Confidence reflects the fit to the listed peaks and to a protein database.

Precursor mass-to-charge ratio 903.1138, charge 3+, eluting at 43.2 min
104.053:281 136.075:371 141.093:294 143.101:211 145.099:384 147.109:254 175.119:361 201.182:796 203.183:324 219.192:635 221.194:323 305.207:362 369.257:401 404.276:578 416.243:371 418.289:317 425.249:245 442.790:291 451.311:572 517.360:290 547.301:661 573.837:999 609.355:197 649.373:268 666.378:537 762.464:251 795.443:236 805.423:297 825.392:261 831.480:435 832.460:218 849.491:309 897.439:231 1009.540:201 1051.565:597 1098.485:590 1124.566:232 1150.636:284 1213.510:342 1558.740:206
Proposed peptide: [+304.2054]-K[+304.2054]FFDANYDGSEYDAVMAR
Chance of being right: 0.99
Molecular formula: C107[13C]14H179N29[15N]2O37S | Precursor error: -0.5 ppm | Share of listed intensity explained: 39% | Bond coverage: 10 of 17 | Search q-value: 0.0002 | Protein: Microtubule-associated protein RP/EB family member 3 (C7M84_009833, A0A3R7QM52) | Residues the ladder does not order: F3-D4, G9-E11, Y12-D13, A14-A17
Annotated peaks: {"y1": 175.119, "y5": 547.301, "y7": 825.392, "y10": 1098.485, "y11": 1213.510, "b1^2": 369.257, "b2^2": 442.790, "b4^2": 573.837, "b5^2": 609.355, "b6^2": 666.378, "b8^2": 805.423, "parent-NH3^3": 897.439, "immonium M": 104.053, "immonium Y": 136.075}

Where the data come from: The material is from Penaeus vannamei. Sample conditions: material: hepatopancreas; treatment: white spot syndrome virus infection; time: 12 h post infection. The proteins had been digested by trypsin. Acquisition instrument: Q Exactive HF.